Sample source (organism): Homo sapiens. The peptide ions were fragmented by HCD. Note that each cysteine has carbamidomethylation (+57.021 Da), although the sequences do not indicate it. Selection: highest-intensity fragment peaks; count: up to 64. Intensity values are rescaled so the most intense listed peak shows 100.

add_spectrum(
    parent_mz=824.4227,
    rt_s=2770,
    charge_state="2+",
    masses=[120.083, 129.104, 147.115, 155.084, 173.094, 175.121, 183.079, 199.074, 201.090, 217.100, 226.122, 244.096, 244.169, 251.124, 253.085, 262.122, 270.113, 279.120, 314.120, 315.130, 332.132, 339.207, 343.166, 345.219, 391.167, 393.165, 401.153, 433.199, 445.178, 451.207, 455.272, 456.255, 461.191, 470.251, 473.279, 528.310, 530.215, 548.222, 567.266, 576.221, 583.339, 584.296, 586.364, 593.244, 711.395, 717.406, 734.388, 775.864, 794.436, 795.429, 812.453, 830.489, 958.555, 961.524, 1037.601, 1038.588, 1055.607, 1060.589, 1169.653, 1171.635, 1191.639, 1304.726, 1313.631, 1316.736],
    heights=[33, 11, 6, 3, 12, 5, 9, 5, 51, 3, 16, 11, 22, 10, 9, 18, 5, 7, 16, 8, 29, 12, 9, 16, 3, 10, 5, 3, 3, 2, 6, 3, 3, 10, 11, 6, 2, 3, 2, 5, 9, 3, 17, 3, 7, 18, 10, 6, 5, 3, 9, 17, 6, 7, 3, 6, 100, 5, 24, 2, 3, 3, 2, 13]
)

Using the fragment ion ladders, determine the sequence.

Since the precursor at m/z 824.4227 has charge 2+, its neutral mass is 1646.831 Da.

Take water plus a proton (19.018) as the start and read the y series from the C-terminus:
y1 147.115: +128.097 = K
y2 244.169: +97.054 = P
y3 345.219: +101.050 = T
y4 473.279: +128.060 = Q
y5 586.364: +113.085 = L/I
y6 717.406: +131.042 = M
y7 830.489: +113.083 = L/I
y8 958.555: +128.066 = Q
y9 1055.607: +97.052 = P
y10 1169.653: +114.046 = N
Remaining mass between the last y ion and MH+: 478.19 = an open gap

b ladder (N-terminus first), start = proton (1.007):
b2 201.090: +200.083 = a mass that would fit A + E
b3 332.132: +131.042 = M
b5 593.244: +261.112 = a mass that would fit F + N

The complement of y 1169.653 lies 147.06 from b 332.132: F

Sequence with mass gaps: [200.083 Da]MFNPQLMLQTPK. I and L are not distinguished.

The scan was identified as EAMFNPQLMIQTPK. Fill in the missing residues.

EA accounts for the 200.083 gap (calc. 200.080).
Calculated mass 1646.816 Da; observed 1646.831 Da.

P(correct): 99%
Annotated peaks: 120.083 is imm(F), 129.104 is y1-H2O, 147.115 is y1, 173.094 is a2, 183.079 is b2-H2O, 201.090 is b2, 226.122 is internal PQ, 244.169 is y2, 251.124 is internal MF-CO, 262.122 is internal FN, 279.120 is internal MF, 314.120 is b3-H2O, 332.132 is b3, 339.207 is internal PQL, 345.219 is y3, 393.165 is internal MFN, 455.272 is y4-H2O, 456.255 is y4-NH3, 461.191 is b4-H2O, 470.251 is internal PQLM, 473.279 is y4, 528.310 is y9²⁺, 576.221 is b5-NH3, 583.339 is internal PQLMI, 586.364 is y5, 593.244 is b5, 711.395 is internal PQLMIQ, 717.406 is y6, 830.489 is y7, 958.555 is y8, 1037.601 is y9-H2O, 1038.588 is y9-NH3, 1055.607 is y9, 1169.653 is y10